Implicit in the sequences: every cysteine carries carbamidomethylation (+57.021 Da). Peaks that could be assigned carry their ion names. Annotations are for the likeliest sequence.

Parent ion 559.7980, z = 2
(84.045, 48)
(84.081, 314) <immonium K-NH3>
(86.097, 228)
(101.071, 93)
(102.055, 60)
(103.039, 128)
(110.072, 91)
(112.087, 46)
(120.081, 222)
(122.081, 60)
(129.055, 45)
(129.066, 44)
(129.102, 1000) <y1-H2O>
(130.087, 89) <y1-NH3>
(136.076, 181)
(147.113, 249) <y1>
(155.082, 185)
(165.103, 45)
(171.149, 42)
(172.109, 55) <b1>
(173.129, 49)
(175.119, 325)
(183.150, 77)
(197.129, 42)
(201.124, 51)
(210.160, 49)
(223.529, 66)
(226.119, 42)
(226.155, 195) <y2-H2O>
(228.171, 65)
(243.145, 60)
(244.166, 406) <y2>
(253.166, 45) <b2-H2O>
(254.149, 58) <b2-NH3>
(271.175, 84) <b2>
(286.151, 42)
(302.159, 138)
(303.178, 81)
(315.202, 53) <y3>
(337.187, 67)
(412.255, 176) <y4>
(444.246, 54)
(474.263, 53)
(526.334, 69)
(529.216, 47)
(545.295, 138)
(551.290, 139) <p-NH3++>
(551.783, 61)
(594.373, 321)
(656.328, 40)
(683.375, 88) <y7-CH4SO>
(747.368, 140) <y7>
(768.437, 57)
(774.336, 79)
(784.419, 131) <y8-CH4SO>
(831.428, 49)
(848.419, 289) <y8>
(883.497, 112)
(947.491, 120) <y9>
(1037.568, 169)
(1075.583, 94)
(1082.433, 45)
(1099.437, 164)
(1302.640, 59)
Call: (carb)-KVTSM(ox)TPAPK (confidence 90%)
Molecular formula: C47H83N13O16S; Calculated mass: 1117.5801 Da; Precursor mass error: +1.2 ppm; Backbone bonds with an ion: 7 of 9; Taxon: Saccharomyces cerevisiae; Observed mass: 1117.581 Da; Order not fixed by the main ion series: S4-T6

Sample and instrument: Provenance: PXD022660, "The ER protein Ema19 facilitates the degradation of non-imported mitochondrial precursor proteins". Species listed for the study: Chlamydomonas reinhardtii and Saccharomyces cerevisiae. The study asks how the ER membrane protein Ema19 affects the fate of mitochondrial precursor proteins that fail to be imported in yeast. Recorded for this sample: material: cell lysate; medium: full medium with 2% glucose; extract: GFP-Trap co-immunoprecipitation, on-bead tryptic digest. The proteins were cleaved with trypsin. Spectra were acquired on Q Exactive HF. Charge deconvolution was applied to those fragments whose charge was readable.